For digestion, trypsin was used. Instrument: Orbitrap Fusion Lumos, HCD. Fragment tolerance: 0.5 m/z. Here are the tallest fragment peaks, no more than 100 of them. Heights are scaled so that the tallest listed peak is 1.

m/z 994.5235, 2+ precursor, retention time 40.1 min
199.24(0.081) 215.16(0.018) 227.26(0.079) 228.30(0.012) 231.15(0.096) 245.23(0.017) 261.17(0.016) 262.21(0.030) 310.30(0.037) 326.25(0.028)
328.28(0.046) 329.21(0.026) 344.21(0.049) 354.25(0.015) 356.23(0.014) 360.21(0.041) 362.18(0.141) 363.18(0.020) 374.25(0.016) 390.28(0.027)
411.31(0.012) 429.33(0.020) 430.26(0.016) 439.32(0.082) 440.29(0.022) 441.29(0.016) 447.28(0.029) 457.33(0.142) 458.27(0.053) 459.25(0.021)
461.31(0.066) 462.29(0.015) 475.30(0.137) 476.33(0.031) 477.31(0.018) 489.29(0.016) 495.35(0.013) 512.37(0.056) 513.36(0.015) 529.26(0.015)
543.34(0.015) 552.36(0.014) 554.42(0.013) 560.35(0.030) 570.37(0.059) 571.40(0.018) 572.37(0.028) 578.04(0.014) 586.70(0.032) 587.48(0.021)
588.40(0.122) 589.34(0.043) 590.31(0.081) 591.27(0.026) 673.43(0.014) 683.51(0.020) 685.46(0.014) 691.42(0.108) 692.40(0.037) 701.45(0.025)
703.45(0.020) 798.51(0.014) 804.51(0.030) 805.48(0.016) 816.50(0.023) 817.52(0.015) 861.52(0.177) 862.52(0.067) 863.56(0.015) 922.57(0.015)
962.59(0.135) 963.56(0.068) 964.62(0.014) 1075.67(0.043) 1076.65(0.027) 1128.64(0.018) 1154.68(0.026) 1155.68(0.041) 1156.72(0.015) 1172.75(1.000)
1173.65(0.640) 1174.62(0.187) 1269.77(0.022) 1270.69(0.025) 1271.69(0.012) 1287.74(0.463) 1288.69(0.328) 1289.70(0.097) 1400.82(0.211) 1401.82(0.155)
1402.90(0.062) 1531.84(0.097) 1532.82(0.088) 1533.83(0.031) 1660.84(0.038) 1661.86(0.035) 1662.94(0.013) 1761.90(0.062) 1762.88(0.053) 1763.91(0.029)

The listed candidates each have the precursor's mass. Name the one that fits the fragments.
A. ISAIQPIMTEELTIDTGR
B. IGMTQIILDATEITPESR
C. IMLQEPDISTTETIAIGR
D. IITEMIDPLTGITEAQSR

Answer: D
The counts of b and y ions that match are 1 for A, 2 for B, 3 for C and 22 for D.

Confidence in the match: very strong
Ion assignments: 1172.75 is y11, 1173.65 is y11 M+1, 1287.74 is y12, 1288.69 is y12 M+1, 1400.82 is y13, 861.52 is y8, 1401.82 is y13 M+1, 457.33 is b4, 962.59 is y9, 588.40 is b5, 691.42 is y6, 1531.84 is y14, 1532.82 is y14 M+1, 439.32 is b4-H2O, 590.31 is y5, 199.24 is a2, 227.26 is b2, 963.56 is y9 M+1, 862.52 is y8 M+1, 461.31 is y4, 1761.90 is y16, 570.37 is b5-H2O, 1762.88 is y16 M+1, 458.27 is b4 M+1, 328.28 is b3, 1075.67 is y10, 589.34 is b5 M+1, 1155.68 is y11-NH3, 1660.84 is y15, 692.40 is y6 M+1, 310.30 is b3-H2O, 1661.86 is y15 M+1, 262.21 is y2, 560.35 is a5, 804.51 is y7, 572.37 is y5-H2O, 390.28 is y3, 1076.65 is y10 M+1, 1154.68 is y11-H2O, 591.27 is y5 M+1, 1270.69 is y12-NH3, 701.45 is b6, 816.50 is b7, 429.33 is a4, 683.51 is b6-H2O, 571.40 is b5-H2O M+1, 805.48 is y7 M+1, 462.29 is y4 M+1, 817.52 is b7 M+1, 798.51 is b7-H2O, 1271.69 is y12-NH3 M+1